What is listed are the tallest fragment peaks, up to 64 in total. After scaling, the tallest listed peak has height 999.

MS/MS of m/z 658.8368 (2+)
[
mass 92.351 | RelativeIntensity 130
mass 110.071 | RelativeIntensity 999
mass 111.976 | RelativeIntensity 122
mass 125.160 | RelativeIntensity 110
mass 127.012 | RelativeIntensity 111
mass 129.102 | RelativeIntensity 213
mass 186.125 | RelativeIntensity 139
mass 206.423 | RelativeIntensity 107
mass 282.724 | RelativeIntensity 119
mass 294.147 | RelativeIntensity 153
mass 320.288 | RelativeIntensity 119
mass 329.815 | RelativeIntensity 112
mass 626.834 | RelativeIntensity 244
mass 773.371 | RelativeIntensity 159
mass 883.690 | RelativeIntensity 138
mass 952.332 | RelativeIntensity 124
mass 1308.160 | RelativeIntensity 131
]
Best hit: KGPFIDDHLM[Oxidation]K, probability 90%
Mods: oxidation on M10 | Calculated monoisotopic mass: 1315.6595 Da | Cleavages seen: 3 of 10 | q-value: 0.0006 | From protein: Small ribosomal subunit protein uS19 (rpsS, P56026) | Residues: 7-17 | Organism: Helicobacter pylori
Peak assignments:
[
mass 92.351 | RelativeIntensity 130 | assignment unknown
mass 110.071 | RelativeIntensity 999 | assignment Imm-H
mass 111.976 | RelativeIntensity 122 | assignment unknown
mass 125.160 | RelativeIntensity 110 | assignment unknown
mass 127.012 | RelativeIntensity 111 | assignment unknown
mass 129.102 | RelativeIntensity 213 | assignment y1-18
mass 186.125 | RelativeIntensity 139 | assignment b2
mass 206.423 | RelativeIntensity 107 | assignment unknown
mass 282.724 | RelativeIntensity 119 | assignment unknown
mass 294.147 | RelativeIntensity 153 | assignment y2
mass 320.288 | RelativeIntensity 119 | assignment unknown
mass 329.815 | RelativeIntensity 112 | assignment unknown
mass 626.834 | RelativeIntensity 244 | assignment precursor-64(2+)
mass 773.371 | RelativeIntensity 159 | assignment b7
mass 883.690 | RelativeIntensity 138 | assignment unknown
mass 952.332 | RelativeIntensity 124 | assignment unknown
mass 1308.160 | RelativeIntensity 131 | assignment unknown
]

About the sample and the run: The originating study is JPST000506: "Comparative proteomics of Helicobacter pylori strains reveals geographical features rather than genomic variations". The sample: organism: Helicobacter pylori. Digestion protease: trypsin.